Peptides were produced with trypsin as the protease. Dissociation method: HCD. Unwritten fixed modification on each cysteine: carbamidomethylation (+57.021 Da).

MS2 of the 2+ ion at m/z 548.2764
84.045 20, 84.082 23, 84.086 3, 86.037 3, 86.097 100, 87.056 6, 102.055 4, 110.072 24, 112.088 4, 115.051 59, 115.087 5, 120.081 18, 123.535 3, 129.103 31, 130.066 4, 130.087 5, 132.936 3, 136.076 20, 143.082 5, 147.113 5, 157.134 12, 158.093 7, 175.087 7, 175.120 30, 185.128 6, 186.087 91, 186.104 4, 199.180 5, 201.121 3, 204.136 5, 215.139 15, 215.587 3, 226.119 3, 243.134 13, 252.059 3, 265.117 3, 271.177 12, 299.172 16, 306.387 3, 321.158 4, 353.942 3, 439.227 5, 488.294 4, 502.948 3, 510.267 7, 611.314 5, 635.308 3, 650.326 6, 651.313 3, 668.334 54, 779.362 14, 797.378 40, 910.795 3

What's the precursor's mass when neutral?
Taking the proton mass 1.00728 off the m/z and then multiplying by 2 gives 1094.538 Da.

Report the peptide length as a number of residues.
10 residues long.

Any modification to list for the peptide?
Modified: yes (carbamylation on the N-terminus).

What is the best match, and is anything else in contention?
[Carbamyl]-AALEGTATYR, very strong, 99%

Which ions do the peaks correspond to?
84.045: immonium E-H2O
86.097: immonium L/I
87.056: a1
102.055: immonium E
112.088: immonium R-NH3
115.051: b1
136.076: immonium Y
157.134: internal-AL-CO
158.093: a2
175.120: y1
185.128: internal-AL
186.087: b2
215.139: internal-LE-CO
243.134: internal-LE
265.117: internal-TY
271.177: a3
299.172: b3
321.158: y2-NH3
439.227: y3
510.267: y4
611.314: y5
650.326: y6-H2O
651.313: y6-NH3
668.334: y6
779.362: y7-H2O
797.378: y7

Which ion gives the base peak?
m/z 86.097, ion immonium L/I, the immonium ion of leucine or isoleucine.

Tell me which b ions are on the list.
b1, b2 and b3.

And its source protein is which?
Heme-binding protein 1 (HEBP1, Q9NRV9), residues 153 to 162.